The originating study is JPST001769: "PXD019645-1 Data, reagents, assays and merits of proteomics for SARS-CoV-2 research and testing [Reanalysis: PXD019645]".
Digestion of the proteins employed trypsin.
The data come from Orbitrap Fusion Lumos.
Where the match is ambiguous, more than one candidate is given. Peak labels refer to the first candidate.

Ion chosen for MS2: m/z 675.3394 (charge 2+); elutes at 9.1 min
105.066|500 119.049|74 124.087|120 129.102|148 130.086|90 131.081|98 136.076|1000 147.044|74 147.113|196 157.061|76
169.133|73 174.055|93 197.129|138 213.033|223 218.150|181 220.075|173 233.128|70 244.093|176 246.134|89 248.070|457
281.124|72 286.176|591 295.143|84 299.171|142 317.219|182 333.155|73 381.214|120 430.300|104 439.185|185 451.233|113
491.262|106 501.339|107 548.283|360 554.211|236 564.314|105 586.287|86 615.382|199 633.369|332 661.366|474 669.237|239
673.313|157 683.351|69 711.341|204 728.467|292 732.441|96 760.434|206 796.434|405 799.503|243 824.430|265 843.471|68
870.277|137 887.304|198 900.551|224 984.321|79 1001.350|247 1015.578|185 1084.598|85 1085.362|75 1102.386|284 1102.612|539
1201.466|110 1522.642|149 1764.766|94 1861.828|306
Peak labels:
ion	m/z
y1 +K	147.113
y2 +A	218.150
y3 +V	317.219
y4 +I	430.300
y5 +A	501.339
y6 +N	615.382
y7 +L	728.467
y8 +A	799.503
y9 +T	900.551
y10 +D	1015.578
y11 +S	1102.612
b2 +SC[+57.0215]	248.070
y1-H2O	129.102
y1-NH3	130.086
y11-H2O	1084.598
a2	220.075
TAL internal	286.176
ALN internal	299.171
Likeliest peptide: SC[+57.0215]SDTALNAIVAK
Estimated probability: 0.99
Other candidates: none in contention
Explained intensity: 33%
Backbone bonds with an ion: 11 of 12
Order taken from the database: S1-C2